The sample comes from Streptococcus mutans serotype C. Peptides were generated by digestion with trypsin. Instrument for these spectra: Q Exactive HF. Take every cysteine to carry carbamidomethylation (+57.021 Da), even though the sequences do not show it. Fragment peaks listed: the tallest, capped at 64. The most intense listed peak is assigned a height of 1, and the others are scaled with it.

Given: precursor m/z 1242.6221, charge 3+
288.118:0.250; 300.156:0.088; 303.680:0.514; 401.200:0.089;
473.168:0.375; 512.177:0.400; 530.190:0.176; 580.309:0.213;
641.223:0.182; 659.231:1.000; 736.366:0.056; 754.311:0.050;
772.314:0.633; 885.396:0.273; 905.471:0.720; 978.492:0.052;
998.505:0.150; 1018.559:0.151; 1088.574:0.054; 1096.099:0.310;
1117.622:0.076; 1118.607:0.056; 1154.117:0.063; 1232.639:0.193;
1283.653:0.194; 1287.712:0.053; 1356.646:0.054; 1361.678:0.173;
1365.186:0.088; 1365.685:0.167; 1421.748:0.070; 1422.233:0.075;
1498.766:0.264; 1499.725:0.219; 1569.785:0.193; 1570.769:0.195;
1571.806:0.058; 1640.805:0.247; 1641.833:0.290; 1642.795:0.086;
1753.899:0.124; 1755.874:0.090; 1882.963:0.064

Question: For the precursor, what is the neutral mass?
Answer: 3724.844 Da, found by subtracting 1.00728 from the m/z and multiplying the difference by 3.

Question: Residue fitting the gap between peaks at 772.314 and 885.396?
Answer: Gap: 113.082 | Match: leucine or isoleucine (L/I) | Residue mass: 113.084

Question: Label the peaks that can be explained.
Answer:
659.23 b6
905.47 y7
772.31 b7
512.18 b5-H2O
473.17 b4
1096.10 y19++
885.40 b8
1498.77 y12
288.12 int. ETG
1640.81 y14
580.31 y4
1232.64 y10
1569.79 y13
641.22 b6-H2O
530.19 b5
1361.68 y11
1018.56 y8
998.51 b9
1753.90 y15
401.20 int. TGEL
300.16 int. GEL
1117.62 y9
754.31 b7-H2O

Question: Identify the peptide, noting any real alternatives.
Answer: (pyro)-QMETGELIIYTSADPVLQIAAHEDVIPLDELYR (99%)

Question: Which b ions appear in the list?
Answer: b4, b5, b6, b7, b8 and b9.

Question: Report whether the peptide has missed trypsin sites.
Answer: None were missed.